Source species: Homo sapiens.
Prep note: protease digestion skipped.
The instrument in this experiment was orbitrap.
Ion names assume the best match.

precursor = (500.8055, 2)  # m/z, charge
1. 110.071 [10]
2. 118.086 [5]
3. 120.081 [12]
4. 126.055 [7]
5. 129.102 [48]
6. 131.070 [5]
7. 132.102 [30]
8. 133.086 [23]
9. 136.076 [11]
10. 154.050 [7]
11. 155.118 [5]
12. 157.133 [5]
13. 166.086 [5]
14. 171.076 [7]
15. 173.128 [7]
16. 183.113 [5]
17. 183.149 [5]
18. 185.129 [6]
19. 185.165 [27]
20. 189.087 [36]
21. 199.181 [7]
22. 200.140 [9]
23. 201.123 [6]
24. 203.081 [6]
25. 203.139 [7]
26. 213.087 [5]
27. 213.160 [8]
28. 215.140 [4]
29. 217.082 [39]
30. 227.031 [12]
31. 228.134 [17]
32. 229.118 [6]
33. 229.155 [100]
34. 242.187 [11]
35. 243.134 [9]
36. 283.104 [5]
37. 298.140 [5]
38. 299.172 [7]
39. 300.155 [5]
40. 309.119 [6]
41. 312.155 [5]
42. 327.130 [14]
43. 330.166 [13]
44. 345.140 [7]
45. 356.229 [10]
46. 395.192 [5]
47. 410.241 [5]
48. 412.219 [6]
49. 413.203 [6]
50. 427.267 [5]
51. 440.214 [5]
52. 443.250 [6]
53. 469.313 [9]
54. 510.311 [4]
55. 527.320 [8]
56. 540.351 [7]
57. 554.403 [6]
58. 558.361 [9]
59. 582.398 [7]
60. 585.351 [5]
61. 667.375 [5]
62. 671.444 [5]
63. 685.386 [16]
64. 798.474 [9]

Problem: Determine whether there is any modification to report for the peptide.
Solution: No modifications to list.

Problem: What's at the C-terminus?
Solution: Leucine or isoleucine, written L/I.

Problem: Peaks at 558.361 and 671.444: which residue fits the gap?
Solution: Observed difference: 113.083. Matching residue: leucine or isoleucine (L/I). Residue mass: 113.084.

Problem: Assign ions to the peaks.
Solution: 132.102: y(1), 185.129: y(2)-18, 189.087: a(2), 203.139: y(2), 217.082: b(2), 299.172: int. NLA, 312.155: b(3)-18, 330.166: b(3), 356.229: int. LKN, 427.267: int. KNLA, 443.250: b(4), 469.313: int. ILKN, 558.361: y(5), 667.375: b(6)-18, 671.444: y(6), 685.386: b(6), 798.474: b(7)

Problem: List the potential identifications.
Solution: SEILKNLAL, very strong, 99%

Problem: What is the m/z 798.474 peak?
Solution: The m/z 798.474 peak is b(7), meaning the first 7 residues (SEILKNL), charge 1+.